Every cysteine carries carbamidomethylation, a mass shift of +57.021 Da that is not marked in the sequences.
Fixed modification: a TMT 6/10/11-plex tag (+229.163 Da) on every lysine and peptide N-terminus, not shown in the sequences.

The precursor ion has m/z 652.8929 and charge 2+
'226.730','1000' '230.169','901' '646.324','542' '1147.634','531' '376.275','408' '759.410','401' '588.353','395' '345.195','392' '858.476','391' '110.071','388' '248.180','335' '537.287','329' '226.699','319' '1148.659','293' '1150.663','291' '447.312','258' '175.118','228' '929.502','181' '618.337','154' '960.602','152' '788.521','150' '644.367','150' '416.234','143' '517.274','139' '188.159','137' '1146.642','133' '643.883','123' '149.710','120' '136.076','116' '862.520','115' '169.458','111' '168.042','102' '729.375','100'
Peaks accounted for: 376.275 y1 +K; 447.312 y2 +A; 788.521 y5 +ELV; 960.602 y7 +AT; 345.195 b1 +D; 416.234 b2 +A; 517.274 b3 +T; 646.324 b4 +E; 759.410 b5 +L; 858.476 b6 +V; 929.502 b7 +A; 618.337 a4; 643.883 parent-H2O^2+; 230.169 whole tag
Match: DATELVAK - high
Precursor mass error: -3.1 ppm
Backbone bonds with an ion: 7 of 7
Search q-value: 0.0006
Residues whose order the peaks leave open: none

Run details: Organism of origin: Arabidopsis thaliana. Experimental condition: material: whole seedlings. Peptides were produced with trypsin as the protease. Instrument and fragmentation method: Q Exactive, HCD.